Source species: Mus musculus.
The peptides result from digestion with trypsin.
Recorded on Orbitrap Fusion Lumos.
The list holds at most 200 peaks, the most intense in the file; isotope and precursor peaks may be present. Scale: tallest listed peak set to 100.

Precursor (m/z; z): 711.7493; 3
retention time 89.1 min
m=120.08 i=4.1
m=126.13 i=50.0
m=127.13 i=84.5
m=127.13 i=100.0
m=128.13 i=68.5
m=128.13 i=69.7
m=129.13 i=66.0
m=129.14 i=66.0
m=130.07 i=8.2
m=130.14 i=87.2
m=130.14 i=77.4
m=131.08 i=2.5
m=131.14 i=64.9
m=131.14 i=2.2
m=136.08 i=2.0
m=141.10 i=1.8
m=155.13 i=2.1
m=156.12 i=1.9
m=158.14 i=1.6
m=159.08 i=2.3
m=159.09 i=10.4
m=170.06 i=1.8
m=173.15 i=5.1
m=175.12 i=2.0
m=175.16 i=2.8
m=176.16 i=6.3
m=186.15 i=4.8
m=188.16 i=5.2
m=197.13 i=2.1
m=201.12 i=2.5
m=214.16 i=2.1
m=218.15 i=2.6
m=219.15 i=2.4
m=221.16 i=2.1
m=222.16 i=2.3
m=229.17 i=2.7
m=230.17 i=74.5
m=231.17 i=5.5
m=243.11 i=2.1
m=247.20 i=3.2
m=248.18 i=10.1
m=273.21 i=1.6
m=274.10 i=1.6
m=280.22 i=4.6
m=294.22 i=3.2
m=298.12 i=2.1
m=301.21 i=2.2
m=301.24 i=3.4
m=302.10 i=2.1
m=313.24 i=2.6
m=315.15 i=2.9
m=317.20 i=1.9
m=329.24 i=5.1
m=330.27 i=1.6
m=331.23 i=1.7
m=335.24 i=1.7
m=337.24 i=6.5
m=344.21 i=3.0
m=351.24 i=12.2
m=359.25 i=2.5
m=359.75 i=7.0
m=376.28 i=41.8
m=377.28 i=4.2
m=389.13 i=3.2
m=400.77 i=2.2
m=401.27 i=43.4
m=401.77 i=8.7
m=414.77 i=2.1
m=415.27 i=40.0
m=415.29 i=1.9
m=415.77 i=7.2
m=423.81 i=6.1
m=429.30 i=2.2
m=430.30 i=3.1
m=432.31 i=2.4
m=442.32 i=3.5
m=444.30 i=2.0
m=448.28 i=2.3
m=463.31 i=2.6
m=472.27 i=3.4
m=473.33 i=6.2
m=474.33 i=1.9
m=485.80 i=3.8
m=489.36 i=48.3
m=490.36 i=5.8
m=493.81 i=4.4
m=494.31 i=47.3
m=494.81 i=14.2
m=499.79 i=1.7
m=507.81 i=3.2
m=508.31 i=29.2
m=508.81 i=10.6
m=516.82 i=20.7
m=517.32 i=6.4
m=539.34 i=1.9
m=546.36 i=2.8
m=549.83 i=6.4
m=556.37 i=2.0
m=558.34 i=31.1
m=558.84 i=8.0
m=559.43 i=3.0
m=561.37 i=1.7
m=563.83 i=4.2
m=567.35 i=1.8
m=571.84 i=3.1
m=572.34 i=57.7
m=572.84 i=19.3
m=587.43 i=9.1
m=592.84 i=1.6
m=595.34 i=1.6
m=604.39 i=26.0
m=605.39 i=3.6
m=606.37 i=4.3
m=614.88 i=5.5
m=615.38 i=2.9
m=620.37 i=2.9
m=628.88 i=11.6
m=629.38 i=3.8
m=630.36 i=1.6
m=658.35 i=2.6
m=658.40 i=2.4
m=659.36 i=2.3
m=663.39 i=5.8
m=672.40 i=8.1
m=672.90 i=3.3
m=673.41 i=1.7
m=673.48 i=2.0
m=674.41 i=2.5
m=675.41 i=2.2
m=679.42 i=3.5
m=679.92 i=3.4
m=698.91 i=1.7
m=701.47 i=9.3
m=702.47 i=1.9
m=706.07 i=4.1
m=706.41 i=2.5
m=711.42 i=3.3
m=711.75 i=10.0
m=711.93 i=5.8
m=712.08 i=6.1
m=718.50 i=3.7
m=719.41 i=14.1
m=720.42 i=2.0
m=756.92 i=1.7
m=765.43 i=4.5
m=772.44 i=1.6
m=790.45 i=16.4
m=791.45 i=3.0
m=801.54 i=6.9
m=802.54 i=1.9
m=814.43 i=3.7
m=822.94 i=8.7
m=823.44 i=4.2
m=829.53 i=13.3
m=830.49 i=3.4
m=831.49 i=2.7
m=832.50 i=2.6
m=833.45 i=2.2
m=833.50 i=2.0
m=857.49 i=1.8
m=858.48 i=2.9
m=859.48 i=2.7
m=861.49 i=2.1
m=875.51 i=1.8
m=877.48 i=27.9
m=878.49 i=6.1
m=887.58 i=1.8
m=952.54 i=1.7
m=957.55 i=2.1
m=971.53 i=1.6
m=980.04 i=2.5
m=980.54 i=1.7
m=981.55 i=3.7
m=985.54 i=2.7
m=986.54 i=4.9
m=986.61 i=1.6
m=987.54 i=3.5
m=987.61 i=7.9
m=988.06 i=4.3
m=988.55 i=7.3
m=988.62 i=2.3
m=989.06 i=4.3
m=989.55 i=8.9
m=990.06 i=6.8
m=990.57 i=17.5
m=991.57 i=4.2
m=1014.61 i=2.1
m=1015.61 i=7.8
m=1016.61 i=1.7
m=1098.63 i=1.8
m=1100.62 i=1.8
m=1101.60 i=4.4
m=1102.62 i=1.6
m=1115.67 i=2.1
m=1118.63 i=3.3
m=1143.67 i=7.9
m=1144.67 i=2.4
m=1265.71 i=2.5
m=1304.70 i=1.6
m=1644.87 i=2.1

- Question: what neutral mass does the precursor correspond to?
  Applying (m/z − 1.00728) × 3 yields 2132.226 Da.

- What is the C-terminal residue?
  Lysine, i.e. K.

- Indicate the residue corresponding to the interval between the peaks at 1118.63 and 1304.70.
  For a gap of 186.07, the match is tryptophan (W), with residue mass 186.08.

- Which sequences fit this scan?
  #1 (+229.16)-K(+229.16)NQWQLSADDLK(+229.16)	0.99

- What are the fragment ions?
  m/z 126.13: reporter
m/z 127.13: reporter
m/z 127.13: reporter
m/z 128.13: reporter
m/z 128.13: reporter
m/z 129.13: reporter
m/z 129.14: reporter
m/z 130.14: reporter
m/z 130.14: reporter
m/z 131.08: internal-SA-CO
m/z 131.14: reporter
m/z 131.14: reporter
m/z 159.08: internal-SA
m/z 159.09: immonium W
m/z 201.12: internal-LS
m/z 230.17: cleaved tag
m/z 231.17: cleaved tag isotope
m/z 243.11: internal-NQ
m/z 274.10: internal-SAD
m/z 294.22: b1++
m/z 302.10: internal-ADD
m/z 315.15: internal-QW
m/z 351.24: b2++
m/z 359.25: y1-NH3
m/z 376.28: y1
m/z 377.28: y1 isotope
m/z 389.13: internal-SADD
m/z 415.27: b3++
m/z 415.77: b3++ isotope
m/z 489.36: y2
m/z 490.36: y2 isotope
m/z 499.79: b4-NH3++
m/z 508.31: b4++
m/z 508.81: b4++ isotope
m/z 559.43: a1
m/z 563.83: b5-NH3++
m/z 572.34: b5++
m/z 572.84: b5++ isotope
m/z 587.43: b1
m/z 604.39: y3
m/z 605.39: y3 isotope
m/z 620.37: b6-NH3++
m/z 628.88: b6++
m/z 629.38: b6++ isotope
m/z 663.39: b7-H2O++
m/z 672.40: b7++
m/z 672.90: b7++ isotope
m/z 673.48: a2
m/z 698.91: b8-H2O++
m/z 701.47: b2
m/z 702.47: b2 isotope
m/z 706.07: precursor-NH3+++
m/z 706.41: precursor-NH3+++ isotope
m/z 711.75: precursor+++
m/z 712.08: precursor+++ isotope
m/z 719.41: y4
m/z 720.42: y4 isotope
m/z 756.92: b9-NH3++
m/z 765.43: b9++
m/z 772.44: y5-H2O
m/z 790.45: y5
m/z 791.45: y5 isotope
m/z 801.54: a3
m/z 802.54: a3 isotope
m/z 814.43: b10-NH3++
m/z 822.94: b10++
m/z 823.44: b10++ isotope
m/z 829.53: b3
m/z 877.48: y6
m/z 878.49: y6 isotope
m/z 987.61: a4
m/z 988.62: a4 isotope
m/z 990.57: y7
m/z 991.57: y7 isotope
m/z 1015.61: b4
m/z 1016.61: b4 isotope
m/z 1100.62: y8-H2O
m/z 1101.60: y8-NH3
m/z 1115.67: a5
m/z 1118.63: y8
m/z 1143.67: b5
m/z 1144.67: b5 isotope
m/z 1304.70: y9
m/z 1644.87: b10